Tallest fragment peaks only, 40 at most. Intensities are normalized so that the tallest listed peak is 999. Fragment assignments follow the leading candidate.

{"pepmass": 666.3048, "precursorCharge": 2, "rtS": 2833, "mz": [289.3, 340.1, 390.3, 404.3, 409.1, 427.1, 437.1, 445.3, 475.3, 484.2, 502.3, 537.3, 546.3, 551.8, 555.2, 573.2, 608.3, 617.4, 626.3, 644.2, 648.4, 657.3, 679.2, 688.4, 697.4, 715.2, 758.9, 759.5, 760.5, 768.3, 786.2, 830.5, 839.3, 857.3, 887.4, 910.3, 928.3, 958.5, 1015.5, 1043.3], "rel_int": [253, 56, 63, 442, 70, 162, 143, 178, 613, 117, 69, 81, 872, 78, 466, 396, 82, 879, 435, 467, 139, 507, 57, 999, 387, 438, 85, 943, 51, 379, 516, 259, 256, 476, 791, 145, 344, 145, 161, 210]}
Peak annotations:
289.3: y3
404.3: y4
427.1: b6-H2O
445.3: b6
475.3: y5
484.2: b7-H2O
502.3: b7
546.3: y6
551.8: y14^2
555.2: b8-H2O
573.2: b8
617.4: y7
626.3: b9-H2O
644.2: b9
657.3: precursor-H2O^2
688.4: y8
697.4: b10-H2O
715.2: b10
759.5: y9
760.5: y9 13C
786.2: b11
830.5: y10
839.3: b12-H2O
857.3: b12
887.4: y11
910.3: b13-H2O
928.3: b13
958.5: y12
1015.5: y13
1043.3: b14
Suggested sequence: GGDSGAGAAAAAADGGR
Reliability: high
Modifications: none; Chemical formula: C50H82N20O23; Theoretical neutral mass: 1330.5862 Da; Mass error: +6.7 ppm; Bonds covered: 12 of 16; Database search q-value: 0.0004; Source protein: Major ampullate spidroin 3B variant 3 (MaSp3B3, A0A8X6WIM3); Residues: 1764-1780; Organism: Trichonephila clavipes; Neutral mass: 1330.595 Da; Residues whose order the peaks leave open: G1-D3, G15-R17

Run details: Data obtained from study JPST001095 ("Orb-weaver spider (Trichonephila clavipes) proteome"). Sample species: Trichonephila clavipes. Conditions of this sample: material: dragline silk. Digestion enzyme: trypsin. MS used: LTQ Orbitrap. MS2 resolution: low (0.5 m/z tolerance).